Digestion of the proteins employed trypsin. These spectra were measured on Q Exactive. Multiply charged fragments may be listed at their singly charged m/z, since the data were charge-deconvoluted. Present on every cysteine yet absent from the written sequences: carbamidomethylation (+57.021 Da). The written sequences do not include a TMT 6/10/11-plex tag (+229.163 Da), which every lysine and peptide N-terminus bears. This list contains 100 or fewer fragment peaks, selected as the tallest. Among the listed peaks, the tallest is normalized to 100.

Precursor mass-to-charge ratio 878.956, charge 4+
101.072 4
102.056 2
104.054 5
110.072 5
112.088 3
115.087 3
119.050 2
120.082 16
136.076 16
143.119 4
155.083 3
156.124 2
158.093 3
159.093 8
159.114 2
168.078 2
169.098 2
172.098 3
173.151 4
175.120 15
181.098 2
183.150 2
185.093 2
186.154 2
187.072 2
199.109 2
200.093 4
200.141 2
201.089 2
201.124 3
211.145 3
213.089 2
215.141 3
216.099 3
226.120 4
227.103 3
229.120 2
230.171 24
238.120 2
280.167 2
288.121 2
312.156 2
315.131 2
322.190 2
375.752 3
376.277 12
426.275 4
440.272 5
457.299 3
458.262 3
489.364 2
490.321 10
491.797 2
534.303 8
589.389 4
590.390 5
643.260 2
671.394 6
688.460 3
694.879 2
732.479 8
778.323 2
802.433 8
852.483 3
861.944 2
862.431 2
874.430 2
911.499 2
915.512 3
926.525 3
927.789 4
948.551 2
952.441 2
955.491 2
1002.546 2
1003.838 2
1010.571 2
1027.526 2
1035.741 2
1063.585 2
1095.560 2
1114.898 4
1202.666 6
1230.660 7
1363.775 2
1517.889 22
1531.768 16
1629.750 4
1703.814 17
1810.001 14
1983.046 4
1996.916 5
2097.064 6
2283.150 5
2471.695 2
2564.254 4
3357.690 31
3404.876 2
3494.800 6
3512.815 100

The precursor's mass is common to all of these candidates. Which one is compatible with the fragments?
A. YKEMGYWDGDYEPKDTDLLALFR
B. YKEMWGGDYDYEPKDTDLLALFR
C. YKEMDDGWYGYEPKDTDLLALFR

Choice A, YKEMGYWDGDYEPKDTDLLALFR. The matched b and y ions number 17 for A, 12 for B and 12 for C.

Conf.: 99%
What each peak is: [(102.06, "immonium E"), (104.05, "immonium M"), (112.09, "immonium R-NH3"), (120.08, "immonium F"), (136.08, "immonium Y"), (158.09, "y1-NH3"), (159.09, "immonium W"), (175.12, "y1"), (230.17, "intact tag"), (322.19, "y2"), (375.75, "b2^2"), (440.27, "b3^2"), (534.30, "b5^2"), (671.39, "int PKDT"), (732.48, "y6"), (927.79, "b17^3"), (948.55, "y8"), (1010.57, "b4"), (1063.59, "y9"), (1202.67, "a6"), (1230.66, "b6"), (1517.89, "y11"), (1531.77, "b8"), (1703.81, "b10"), (1810.00, "y13"), (2097.06, "y16"), (2283.15, "y17"), (3512.82, "precursor")]